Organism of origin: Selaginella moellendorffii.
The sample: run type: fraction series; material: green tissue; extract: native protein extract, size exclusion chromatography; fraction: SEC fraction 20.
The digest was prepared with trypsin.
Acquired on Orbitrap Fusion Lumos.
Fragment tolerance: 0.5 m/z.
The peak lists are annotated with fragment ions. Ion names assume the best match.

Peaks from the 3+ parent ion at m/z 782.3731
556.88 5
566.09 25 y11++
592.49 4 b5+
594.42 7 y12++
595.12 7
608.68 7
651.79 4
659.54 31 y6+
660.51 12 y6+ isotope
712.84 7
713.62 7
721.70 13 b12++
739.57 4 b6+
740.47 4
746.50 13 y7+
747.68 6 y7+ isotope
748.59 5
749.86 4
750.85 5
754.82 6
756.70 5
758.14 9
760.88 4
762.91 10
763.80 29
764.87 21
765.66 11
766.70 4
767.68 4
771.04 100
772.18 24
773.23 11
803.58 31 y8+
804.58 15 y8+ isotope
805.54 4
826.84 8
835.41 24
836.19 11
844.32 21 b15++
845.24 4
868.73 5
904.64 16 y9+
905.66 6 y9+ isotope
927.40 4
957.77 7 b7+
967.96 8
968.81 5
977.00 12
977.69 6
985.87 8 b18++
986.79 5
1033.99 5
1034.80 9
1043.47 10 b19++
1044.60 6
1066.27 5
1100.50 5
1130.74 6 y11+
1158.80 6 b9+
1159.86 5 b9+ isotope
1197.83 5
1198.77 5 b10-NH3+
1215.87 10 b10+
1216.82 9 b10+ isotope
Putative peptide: LLEHVFW(diox)SNGPETGSPSVDNK
Certainty: very likely, 85%
Other candidates: other, long shot, 15%
PTMs: dioxidation on W7 | Calculated monoisotopic mass: 2344.0972 Da | Mass error: +0.1 ppm | Intensity explained: 39% | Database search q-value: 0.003 | Neutral mass: 2344.097 Da